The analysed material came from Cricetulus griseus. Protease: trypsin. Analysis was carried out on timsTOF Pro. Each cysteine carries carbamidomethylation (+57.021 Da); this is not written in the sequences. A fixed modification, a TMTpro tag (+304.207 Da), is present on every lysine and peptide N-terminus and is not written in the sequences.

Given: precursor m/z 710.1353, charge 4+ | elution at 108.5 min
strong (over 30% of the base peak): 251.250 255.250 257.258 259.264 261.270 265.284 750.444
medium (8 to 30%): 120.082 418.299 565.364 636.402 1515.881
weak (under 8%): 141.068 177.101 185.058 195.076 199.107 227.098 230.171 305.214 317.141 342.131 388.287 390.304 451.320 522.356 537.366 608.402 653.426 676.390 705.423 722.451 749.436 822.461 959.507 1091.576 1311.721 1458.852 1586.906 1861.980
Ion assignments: 451.320 is y1, 522.356 is y2, 822.461 is y5, 1458.852 is y8, 1515.881 is y9, 1586.906 is y10, 1861.980 is y12, 418.299 is b1, 565.364 is b2, 636.402 is b3, 750.444 is b4, 1091.576 is b7, 749.436 is y9-18^2, 959.507 is b6-17, 390.304 is a1, 537.366 is a2, 608.402 is a3, 722.451 is a4, 342.131 is internal-PED, 676.390 is internal-GKGE, 120.082 is F immonium, 305.214 is cleaved tag
Best hit: IFANPEDCAGFGKGENAK
Conf.: 0.99
Error: +4.3 ppm | Share of listed intensity explained: 27% | Cleavages seen: 12 of 17 | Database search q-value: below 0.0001